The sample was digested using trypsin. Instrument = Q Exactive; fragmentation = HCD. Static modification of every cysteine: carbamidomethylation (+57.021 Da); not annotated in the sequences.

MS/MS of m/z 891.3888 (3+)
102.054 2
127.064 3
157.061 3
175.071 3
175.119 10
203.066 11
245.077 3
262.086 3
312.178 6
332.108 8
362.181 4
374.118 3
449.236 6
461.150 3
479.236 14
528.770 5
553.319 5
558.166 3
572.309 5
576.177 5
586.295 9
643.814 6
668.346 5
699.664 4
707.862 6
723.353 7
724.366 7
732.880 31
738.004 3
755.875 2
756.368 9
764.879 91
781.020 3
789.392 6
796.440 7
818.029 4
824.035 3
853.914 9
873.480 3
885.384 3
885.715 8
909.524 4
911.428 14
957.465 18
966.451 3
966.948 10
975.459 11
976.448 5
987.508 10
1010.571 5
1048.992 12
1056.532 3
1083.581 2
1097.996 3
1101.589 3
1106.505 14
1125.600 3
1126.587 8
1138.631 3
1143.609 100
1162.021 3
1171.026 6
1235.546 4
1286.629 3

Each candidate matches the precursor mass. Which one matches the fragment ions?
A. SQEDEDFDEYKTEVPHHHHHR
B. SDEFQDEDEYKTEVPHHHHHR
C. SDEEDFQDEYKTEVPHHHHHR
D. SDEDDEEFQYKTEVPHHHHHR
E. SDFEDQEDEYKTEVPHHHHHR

Answer: C
b and y ions matched to peaks: 16 for A, 20 for B, 25 for C, 18 for D and 19 for E.

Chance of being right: 0.99
Marked peaks: 102.054 [imm. E]; 175.071 [a_2]; 175.119 [y_1]; 203.066 [b_2]; 245.077 [int. DE]; 312.178 [y_2]; 332.108 [b_3]; 362.181 [y_5^2]; 374.118 [int. DEE]; 449.236 [y_3]; 461.150 [b_4]; 479.236 [y_7^2]; 528.770 [y_8^2]; 558.166 [b_5-18]; 576.177 [b_5]; 586.295 [y_4]; 643.814 [y_10^2]; 707.862 [y_11^2]; 723.353 [y_5]; 781.020 [y_18^3]; 789.392 [y_12^2]; 824.035 [y_19^3]; 853.914 [y_13^2]; 885.384 [prec-18^3]; 885.715 [prec-17^3]; 911.428 [y_14^2]; 957.465 [y_7]; 966.451 [y_15-18^2]; 966.948 [y_15-17^2]; 975.459 [y_15^2]; 1048.992 [y_16^2]; 1056.532 [y_8]; 1097.996 [y_17-17^2]; 1106.505 [y_17^2]; 1162.021 [y_18-18^2]; 1171.026 [y_18^2]; 1235.546 [y_19^2]; 1286.629 [y_10]